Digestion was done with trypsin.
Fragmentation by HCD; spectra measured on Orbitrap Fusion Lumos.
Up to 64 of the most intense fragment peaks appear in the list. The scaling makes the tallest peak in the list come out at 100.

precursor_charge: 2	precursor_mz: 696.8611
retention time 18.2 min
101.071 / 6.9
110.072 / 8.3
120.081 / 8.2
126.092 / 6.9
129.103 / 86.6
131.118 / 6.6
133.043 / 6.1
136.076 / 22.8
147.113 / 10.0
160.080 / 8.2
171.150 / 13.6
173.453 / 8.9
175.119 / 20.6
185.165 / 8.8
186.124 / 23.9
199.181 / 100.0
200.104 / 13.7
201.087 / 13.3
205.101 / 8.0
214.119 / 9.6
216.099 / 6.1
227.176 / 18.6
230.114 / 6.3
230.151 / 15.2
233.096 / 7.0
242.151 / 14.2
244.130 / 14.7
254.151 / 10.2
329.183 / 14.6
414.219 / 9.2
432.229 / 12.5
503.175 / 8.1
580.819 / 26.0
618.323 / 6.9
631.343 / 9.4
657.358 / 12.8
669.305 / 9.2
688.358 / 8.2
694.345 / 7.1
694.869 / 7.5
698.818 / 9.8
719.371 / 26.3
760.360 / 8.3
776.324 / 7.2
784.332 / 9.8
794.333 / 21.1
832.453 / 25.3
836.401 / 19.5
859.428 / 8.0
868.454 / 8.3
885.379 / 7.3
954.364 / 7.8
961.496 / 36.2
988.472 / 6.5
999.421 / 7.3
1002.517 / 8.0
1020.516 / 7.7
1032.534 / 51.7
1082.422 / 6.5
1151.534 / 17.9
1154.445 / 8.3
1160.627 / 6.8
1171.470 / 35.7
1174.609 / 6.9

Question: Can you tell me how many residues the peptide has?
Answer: A total of 12 residues.

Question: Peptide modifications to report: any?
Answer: The answer is no.

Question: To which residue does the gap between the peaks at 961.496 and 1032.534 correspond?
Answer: Gap of 71.038 observed, consistent with residue mass 71.037 for alanine (A).

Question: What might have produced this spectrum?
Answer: {"MTKAEITNEISR": 0.99}

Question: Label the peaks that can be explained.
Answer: 175.119 is y1, 205.101 is a2, 233.096 is b2, 329.183 is internal KAE, 414.219 is b4-H2O, 432.229 is b4, 580.819 is y10²⁺, 618.323 is y5, 631.343 is y11²⁺, 719.371 is y6, 832.453 is y7, 961.496 is y8, 1032.534 is y9, 1160.627 is y10

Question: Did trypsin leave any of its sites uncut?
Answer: Yes, 1; the enzyme did not cut after K3.

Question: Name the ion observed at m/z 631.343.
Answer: m/z 631.343 is y11²⁺: the last 11 residues (TKAEITNEISR), charge 2+.

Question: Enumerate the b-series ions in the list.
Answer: b2 and b4.

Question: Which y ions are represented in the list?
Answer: y1, y5, y6, y7, y8, y9, y10 and y11.